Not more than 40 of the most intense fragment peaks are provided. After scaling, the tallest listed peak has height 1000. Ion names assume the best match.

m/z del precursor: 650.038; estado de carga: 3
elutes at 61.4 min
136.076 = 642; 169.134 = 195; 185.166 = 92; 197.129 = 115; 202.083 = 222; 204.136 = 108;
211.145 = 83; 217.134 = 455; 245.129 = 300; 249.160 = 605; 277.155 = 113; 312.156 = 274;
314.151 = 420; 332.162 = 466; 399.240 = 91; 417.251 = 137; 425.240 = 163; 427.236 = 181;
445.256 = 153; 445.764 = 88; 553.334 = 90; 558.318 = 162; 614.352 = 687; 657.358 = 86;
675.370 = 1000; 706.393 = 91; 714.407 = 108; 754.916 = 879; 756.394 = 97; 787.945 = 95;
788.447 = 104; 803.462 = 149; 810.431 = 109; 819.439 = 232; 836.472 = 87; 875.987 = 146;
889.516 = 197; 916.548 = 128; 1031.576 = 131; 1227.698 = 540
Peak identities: [(204.136, "y2 +GK"), (675.370, "y7"), (803.462, "y8 +K"), (916.548, "y9 +L"), (1031.576, "y10 +D"), (1227.698, "y12 +PV"), (614.352, "y12++"), (714.407, "y14++ +SI"), (787.945, "y15++ +F"), (836.472, "y16++ +P"), (277.155, "b2 +YL"), (657.358, "y7-H2O"), (249.160, "a2"), (169.134, "PV-CO internal"), (197.129, "PV internal"), (211.145, "LP internal"), (217.134, "PF-CO internal"), (245.129, "PF internal"), (312.156, "PVD internal"), (314.151, "PFS-H2O internal"), (332.162, "PFS internal"), (425.240, "IPVD internal"), (553.334, "PVDLK internal"), (136.076, "immonium Y"), (788.447, "y15++ isotope")]
Proposed peptide: YLPFSIPVDLKPSSSLGK
Certainty: confident
Competing matches: -
Mods: none; Calculated monoisotopic mass: 1947.0717 Da; Bonds covered: 9 of 17; Source protein: Arrestin domain-containing protein A (adcA, Q54CH1); Organism: Dictyostelium discoideum

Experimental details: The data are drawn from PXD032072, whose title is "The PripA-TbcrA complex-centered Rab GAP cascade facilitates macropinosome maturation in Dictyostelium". The material is from Dictyostelium discoideum. The proteins were cleaved with trypsin. Mass spectrometer: Q Exactive. Fragmentation method: HCD.